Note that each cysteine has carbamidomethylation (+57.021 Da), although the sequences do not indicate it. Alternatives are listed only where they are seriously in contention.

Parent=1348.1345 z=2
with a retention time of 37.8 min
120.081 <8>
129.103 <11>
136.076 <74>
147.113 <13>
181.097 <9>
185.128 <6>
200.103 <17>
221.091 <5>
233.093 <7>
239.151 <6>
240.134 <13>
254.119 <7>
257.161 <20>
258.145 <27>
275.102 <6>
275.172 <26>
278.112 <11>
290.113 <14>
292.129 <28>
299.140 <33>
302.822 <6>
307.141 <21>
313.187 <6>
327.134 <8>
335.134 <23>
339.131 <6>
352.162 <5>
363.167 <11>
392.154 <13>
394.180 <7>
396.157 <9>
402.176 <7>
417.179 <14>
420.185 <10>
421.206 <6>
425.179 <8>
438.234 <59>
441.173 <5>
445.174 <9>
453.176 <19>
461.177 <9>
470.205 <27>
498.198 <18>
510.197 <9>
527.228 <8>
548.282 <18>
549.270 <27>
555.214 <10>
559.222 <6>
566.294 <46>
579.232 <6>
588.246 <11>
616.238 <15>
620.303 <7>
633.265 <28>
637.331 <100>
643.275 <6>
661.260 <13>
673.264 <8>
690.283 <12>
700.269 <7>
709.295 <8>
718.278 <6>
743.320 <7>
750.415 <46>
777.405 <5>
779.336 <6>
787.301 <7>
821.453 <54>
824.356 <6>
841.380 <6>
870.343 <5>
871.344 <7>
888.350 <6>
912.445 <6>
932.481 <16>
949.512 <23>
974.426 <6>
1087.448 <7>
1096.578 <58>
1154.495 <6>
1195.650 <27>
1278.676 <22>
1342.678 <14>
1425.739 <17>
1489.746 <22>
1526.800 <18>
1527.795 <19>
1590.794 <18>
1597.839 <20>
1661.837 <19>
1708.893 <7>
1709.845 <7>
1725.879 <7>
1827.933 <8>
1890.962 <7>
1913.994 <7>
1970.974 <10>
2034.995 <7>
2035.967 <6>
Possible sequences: {"YYGGGYGSTQATFM[+15.9949]VFQALAQYQK": "99%"}
Mods: oxidation on M14; Molecular formula: C124H175N29O37S; Monoisotopic mass: 2694.2424 Da; Mass error: +4.5 ppm; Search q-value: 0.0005; Residues whose order the peaks leave open: T9-Q10
Labelled peaks:
147.113  y1
275.172  y2
438.234  y3
566.294  y4
637.331  y5
750.415  y6
821.453  y7
949.512  y8
1096.578  y9
1195.650  y10
1342.678  y11
1489.746  y12
1590.794  y13
1661.837  y14
1890.962  y16
2034.995  y18
327.134  b2
441.173  b4
498.198  b5
661.260  b6
718.278  b7
129.103  y1-H2O
257.161  y2-H2O
258.145  y2-NH3
421.206  y3-NH3
548.282  y4-H2O
549.270  y4-NH3
620.303  y5-NH3
932.481  y8-NH3
1278.676  y11-CH4SO
1526.800  y13-CH4SO
1597.839  y14-CH4SO
700.269  b7-H2O
787.301  b8-H2O
888.350  b9-H2O
1087.448  b11-H2O
299.140  a2
470.205  a5
633.265  a6
690.283  a7
185.128  int. AL
200.103  int. QA
221.091  int. YG
278.112  int. YGG
292.129  int. QY
313.187  int. QAL
335.134  int. YGGG
363.167  int. AQY
394.180  int. FM[+15.9949]V
396.157  int. TFM[+15.9949]
420.185  int. QYQ
120.081  imm(F)
136.076  imm(Y)
1527.795  y13-CH4SO iso1

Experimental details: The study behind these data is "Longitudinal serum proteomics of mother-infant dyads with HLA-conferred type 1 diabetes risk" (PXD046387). The biological material was derived from Homo sapiens. Sample details: material: cord blood serum; clinical group: HLA-conferred type 1 diabetes risk; time: birth. The protease here was trypsin. Fragment spectra were generated by HCD and measured on Q Exactive HF.